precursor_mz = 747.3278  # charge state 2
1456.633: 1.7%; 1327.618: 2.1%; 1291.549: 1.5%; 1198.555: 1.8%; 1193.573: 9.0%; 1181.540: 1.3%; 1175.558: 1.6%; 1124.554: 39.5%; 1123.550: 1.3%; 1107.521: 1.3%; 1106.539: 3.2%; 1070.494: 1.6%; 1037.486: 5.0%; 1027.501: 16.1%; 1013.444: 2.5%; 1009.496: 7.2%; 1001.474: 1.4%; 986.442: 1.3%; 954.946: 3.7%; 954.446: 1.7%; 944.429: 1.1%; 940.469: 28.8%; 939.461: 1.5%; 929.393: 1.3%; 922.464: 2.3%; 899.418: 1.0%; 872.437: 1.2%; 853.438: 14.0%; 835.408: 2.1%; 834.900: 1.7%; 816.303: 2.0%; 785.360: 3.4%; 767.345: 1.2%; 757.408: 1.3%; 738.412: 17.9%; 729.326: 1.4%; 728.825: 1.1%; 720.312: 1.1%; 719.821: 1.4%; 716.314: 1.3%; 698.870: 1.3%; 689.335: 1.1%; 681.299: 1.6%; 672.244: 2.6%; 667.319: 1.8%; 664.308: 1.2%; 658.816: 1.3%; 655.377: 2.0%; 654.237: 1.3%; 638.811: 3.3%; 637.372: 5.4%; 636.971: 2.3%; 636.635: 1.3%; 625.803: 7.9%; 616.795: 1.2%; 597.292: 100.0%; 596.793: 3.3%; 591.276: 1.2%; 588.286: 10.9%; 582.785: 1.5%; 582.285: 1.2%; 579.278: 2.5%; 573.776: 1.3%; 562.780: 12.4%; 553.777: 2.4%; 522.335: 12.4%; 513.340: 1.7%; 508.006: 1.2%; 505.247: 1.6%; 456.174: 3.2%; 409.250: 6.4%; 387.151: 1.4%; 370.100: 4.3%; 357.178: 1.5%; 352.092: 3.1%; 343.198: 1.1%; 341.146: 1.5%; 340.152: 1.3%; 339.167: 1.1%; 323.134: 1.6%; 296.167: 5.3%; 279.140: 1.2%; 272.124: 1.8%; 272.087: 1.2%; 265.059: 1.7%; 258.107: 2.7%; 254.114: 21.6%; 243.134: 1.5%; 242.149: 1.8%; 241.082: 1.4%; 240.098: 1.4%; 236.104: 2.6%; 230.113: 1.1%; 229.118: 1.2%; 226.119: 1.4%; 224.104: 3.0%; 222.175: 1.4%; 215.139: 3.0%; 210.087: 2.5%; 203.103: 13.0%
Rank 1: TTS(ph)PSSDTDLLDR(+6) (prob. 0.99)
Precursor error: +1.4 ppm | Bonds covered: 9 of 12 | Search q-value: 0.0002 | Protein: PHD finger protein 12 (PHF12, Q96QT6) | Species: Homo sapiens | Order taken from the database: T8-D9, D12-R13
Identified fragments: y2 296.167, y3 409.250, y4 522.335, y6 738.412, y7 853.438, y8 940.469, y9 1027.501, y10 1124.554, y10²⁺ 562.780, y11 1291.549, b2 203.103, b3 370.100, y2-NH3 279.140, y8-H2O 922.464, y9-H2O 1009.496, y9-H2O²⁺ 505.247, y10-H2O 1106.539, y10-NH3 1107.521, y10-H2O²⁺ 553.777, y11-H3PO4 1193.573, y11-H3PO4²⁺ 597.292, b3-H3PO4 272.124, b3-H2O 352.092, internal DL 229.118, internal S(ph)P 265.059, internal PSSD 387.151

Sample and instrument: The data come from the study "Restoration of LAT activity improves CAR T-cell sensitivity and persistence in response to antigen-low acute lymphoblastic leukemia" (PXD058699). The sample originates from Homo sapiens. The sample: strain: Jurkat (CD22BBz CAR clone) co-incubated with NALM6; material: cells; time: 15 min co-incubation; extract: phosphopeptides (TiO2 and Fe-NTA enrichment); fraction: high pH fraction 6. The digestion used trypsin. Tandem mass spectra were obtained on Q Exactive HF-X by means of HCD fragmentation.